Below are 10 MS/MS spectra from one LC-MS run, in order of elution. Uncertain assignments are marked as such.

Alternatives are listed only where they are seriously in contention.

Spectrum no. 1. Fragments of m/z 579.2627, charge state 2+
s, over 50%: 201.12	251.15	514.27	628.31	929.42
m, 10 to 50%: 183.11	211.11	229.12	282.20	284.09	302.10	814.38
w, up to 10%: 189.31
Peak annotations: y5 (514.27) | y6 (628.31) | y8 (814.38) | y9 (929.42) | b2 (229.12) | b2-H2O (211.11) | a2 (201.12) | DGE-H2O internal (284.09) | DGE internal (302.10)
Candidate: EVDGENPGANR, probability 90%
Molecular formula: C45H72N16O20 | Share of listed intensity explained: 75% | Cleavages seen: 4 of 10 | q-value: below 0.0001 | Protein's organism: Pseudomonas aeruginosa | Observed mass: 1156.511 Da

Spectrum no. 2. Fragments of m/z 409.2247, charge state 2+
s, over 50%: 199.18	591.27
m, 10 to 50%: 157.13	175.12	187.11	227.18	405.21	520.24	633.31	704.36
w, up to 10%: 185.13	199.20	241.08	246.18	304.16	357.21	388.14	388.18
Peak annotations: y1 (175.12) | y2 (304.16) | y3 (405.21) | y4 (520.24) | y5 (591.27) | y6 (704.36) | b2 (227.18) | y3-NH3 (388.18) | a2 (199.18) | LA-CO internal (157.13) | LA internal (185.13)
Candidate: LLADTER, probability 99%
Molecular formula: C34H60N10O13 | Share of listed intensity explained: 86% | Cleavages seen: 6 of 6 | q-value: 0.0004 | Protein's organism: Pseudomonas aeruginosa | Observed mass: 816.435 Da

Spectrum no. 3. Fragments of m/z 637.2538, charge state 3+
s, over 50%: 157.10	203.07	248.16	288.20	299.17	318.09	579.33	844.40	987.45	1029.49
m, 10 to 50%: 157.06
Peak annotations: y2 (248.16) | y7 (844.40) | y10 (1029.49) | b2 (157.10) | SDD internal (318.09)
Candidate: GVSDDSC[Carbamidomethyl]C[Carbamidomethyl]GGAHAQEMTK, probability 60%
Observed mass: 1908.740 Da

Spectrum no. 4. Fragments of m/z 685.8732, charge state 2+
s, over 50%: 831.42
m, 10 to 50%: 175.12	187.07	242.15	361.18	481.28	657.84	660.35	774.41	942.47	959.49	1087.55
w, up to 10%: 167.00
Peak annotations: y1 (175.12) | y3 (361.18) | y8 (774.41) | y9 (831.42) | y10 (959.49) | y11 (1087.55) | y10-NH3 (942.47) | GE internal (187.07) | LQ internal (242.15)
Candidate: GLLQQGGGSLVGER, probability 90%
Molecular formula: C57H99N19O20 | Share of listed intensity explained: 83% | Cleavages seen: 6 of 13 | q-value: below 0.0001 | Protein's organism: Pseudomonas aeruginosa | Observed mass: 1369.732 Da

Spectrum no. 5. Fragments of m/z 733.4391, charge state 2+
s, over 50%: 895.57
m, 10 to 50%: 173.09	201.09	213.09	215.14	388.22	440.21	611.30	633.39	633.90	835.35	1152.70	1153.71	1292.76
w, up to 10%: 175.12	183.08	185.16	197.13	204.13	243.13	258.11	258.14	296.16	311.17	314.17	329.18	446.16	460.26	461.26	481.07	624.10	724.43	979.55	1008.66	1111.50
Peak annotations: y8 (895.57) | y9 (1008.66) | y11 (1152.70) | y12++ (633.39) | b2 (201.09) | b3 (314.17) | b2-H2O (183.08) | b3-H2O (296.16) | b5-H2O (440.21) | a2 (173.09) | precursor-H2O++ (724.43) | PV internal (197.13) | LGS internal (258.14) | ALGS internal (329.18) | y11 iso1 (1153.71)
Candidate: EALGSLPVRPLSVK, probability 90%
Molecular formula: C66H116N18O19 | Share of listed intensity explained: 55% | Cleavages seen: 4 of 13 | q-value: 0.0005 | Protein's organism: Pseudomonas aeruginosa | Observed mass: 1464.864 Da

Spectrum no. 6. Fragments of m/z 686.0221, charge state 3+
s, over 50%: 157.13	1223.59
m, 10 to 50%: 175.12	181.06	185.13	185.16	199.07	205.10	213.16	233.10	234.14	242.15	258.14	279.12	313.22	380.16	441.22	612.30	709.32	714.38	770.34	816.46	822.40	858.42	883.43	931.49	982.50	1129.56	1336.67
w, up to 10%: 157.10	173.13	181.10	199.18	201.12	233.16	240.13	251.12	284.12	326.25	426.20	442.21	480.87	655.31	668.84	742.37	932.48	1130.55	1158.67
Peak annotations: y2 (234.14) | y10 (1223.59) | y10++ (612.30) | y11 (1336.67) | y11++ (668.84) | y12++ (742.37) | y14++ (858.42) | b2 (185.13) | b3 (242.15) | a2 (157.13) | GVT-H2O internal (240.13) | GVT internal (258.14) | TMF internal (380.16)
Candidate: ALGVTMFLPEEDRYSLSK, probability 90%
Molecular formula: C92H146N22O29S | Share of listed intensity explained: 41% | Cleavages seen: 7 of 17 | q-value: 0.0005 | Protein's organism: Pseudomonas aeruginosa | Observed mass: 2055.044 Da

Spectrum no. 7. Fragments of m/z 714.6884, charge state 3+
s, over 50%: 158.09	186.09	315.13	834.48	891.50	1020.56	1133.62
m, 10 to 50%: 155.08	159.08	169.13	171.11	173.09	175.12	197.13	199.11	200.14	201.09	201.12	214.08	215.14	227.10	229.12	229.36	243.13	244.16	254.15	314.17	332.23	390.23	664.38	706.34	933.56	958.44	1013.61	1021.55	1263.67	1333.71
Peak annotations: y3 (332.23) | y6 (664.38) | y8 (834.48) | y9 (891.50) | y10 (1020.56) | y11 (1133.62) | y13 (1333.71) | b2 (186.09) | b3 (315.13) | a2 (158.09) | GI internal (171.11) | AE-CO internal (173.09) | AE internal (201.09) | SL internal (201.12) | EI-CO internal (215.14) | EI internal (243.13) | LAE internal (314.17)
Candidate: NAEFM[Oxidation]SLAEIEGGIANFGKK, probability 90%
Molecular formula: C94H148N24O31S | Share of listed intensity explained: 65% | Cleavages seen: 9 of 19 | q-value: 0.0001 | Protein's organism: Pseudomonas aeruginosa | Observed mass: 2141.043 Da

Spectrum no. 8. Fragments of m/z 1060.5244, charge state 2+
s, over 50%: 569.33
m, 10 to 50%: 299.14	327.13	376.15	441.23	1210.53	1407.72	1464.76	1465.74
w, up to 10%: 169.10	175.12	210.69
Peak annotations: y5 (569.33) | y12 (1407.72) | y13 (1464.76) | b2 (327.13) | a2 (299.14)
Candidate: YYETVGPGLNFYFPPIDK, probability 60%
Observed mass: 2119.034 Da

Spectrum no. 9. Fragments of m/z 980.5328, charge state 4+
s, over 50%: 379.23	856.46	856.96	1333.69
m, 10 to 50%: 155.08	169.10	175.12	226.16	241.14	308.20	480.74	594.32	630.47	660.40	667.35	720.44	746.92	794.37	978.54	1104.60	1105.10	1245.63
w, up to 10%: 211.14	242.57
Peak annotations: y6 (594.32) | y13 (1333.69) | y13++ (667.35) | y17++ (856.46) | b7 (720.44) | b23++ (1104.60) | PPI internal (308.20) | PPIA internal (379.23) | y17++ iso1 (856.96) | b23++ iso1 (1105.10)
Candidate: AVSVHLLKPDGDLPLGGVGEPGVPPIAPALC[Carbamidomethyl]NAIFAATGK, probability 60%
Observed mass: 3918.102 Da

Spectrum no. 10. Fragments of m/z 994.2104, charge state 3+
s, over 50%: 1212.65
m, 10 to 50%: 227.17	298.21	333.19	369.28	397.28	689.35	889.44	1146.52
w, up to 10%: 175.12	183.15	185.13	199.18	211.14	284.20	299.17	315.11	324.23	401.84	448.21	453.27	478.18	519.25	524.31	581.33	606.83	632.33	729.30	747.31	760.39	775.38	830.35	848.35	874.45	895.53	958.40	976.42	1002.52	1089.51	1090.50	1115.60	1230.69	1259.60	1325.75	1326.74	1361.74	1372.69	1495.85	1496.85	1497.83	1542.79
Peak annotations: y1 (175.12) | y3 (333.19) | y4 (448.21) | y5 (519.25) | y6 (632.33) | y7 (689.35) | y8 (760.39) | y9 (889.44) | y10 (1002.52) | y11 (1115.60) | y12 (1212.65) | y12++ (606.83) | y13 (1325.75) | y15 (1495.85) | b2 (227.17) | b3 (298.21) | b4 (397.28) | b8 (874.45) | b13 (1372.69) | b15 (1542.79) | a2 (199.18) | a4 (369.28) | IP-CO internal (183.15) | IA internal (185.13) | IP internal (211.14) | IAV internal (284.20) | QLG internal (299.17) | PGC[Carbamidomethyl] internal (315.11) | LIP internal (324.23) | PLLE internal (453.27) | PGC[Carbamidomethyl]Y internal (478.18) | PLLEA internal (524.31) | PLLEAG internal (581.33) | y13 iso1 (1326.74) | y15 iso1 (1496.85)
Candidate: LIAVPGC[Carbamidomethyl]YPTATQLGLIPLLEAGLADASR, probability 99%
Molecular formula: C134H222N34O40S | Share of listed intensity explained: 84% | Cleavages seen: 19 of 28 | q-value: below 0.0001 | Protein's organism: Pseudomonas aeruginosa | Observed mass: 2979.609 Da

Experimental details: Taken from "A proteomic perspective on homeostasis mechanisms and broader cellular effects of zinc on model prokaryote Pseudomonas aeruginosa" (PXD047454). The sample was taken from Pseudomonas aeruginosa PAO1. Recorded for this sample: material: cells; medium: M9 minimal medium; time: 16 h (mid-log phase). The peptides come from proteins digested with trypsin. These spectra were measured on Q Exactive.